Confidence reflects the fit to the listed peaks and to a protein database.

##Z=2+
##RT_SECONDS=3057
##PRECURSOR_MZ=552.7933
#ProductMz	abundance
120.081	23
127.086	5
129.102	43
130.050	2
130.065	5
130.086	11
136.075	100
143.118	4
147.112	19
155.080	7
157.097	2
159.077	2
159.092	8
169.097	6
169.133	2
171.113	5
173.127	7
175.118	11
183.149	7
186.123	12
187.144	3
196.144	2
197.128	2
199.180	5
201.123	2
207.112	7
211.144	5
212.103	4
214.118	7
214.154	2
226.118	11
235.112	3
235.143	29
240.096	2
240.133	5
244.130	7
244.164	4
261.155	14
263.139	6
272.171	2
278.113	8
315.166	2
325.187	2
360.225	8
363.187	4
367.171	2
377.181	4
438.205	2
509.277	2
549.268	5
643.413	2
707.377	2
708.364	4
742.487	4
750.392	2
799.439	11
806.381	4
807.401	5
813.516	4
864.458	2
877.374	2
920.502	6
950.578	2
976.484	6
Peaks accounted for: 147.112 y1+ +K, 363.187 y3+ +TD, 549.268 y4+ +W, 806.381 y6+ +AW, 976.484 y8+ +GI, 186.123 b2+ +KG, 129.102 y1-H2O+, 130.086 y1-NH3+, 244.130 y2-H2O+, 169.097 b2-NH3+, 159.092 imm W
Sequence: KGIAWWTDK
Estimated probability: 0.99
Could also be: none close
Modifications: none | Elemental formula: C53H77N13O13 | Error: -3.9 ppm | Intensity explained: 25% | Bond coverage: 6 of 8 | Species: Mus musculus | Neutral mass: 1103.572 Da | Order not shown by the fragments: A4-W5, T7-D8

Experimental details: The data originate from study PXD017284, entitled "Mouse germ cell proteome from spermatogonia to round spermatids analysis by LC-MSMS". Sampled organism(s): Mus musculus. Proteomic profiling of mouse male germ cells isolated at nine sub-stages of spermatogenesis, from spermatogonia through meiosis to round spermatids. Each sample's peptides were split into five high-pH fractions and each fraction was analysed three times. Sample details: material: male germ cells; fraction: fraction 5. The sample was digested using trypsin. The mass spectrometer used was Q Exactive HF, with HCD as the fragmentation method.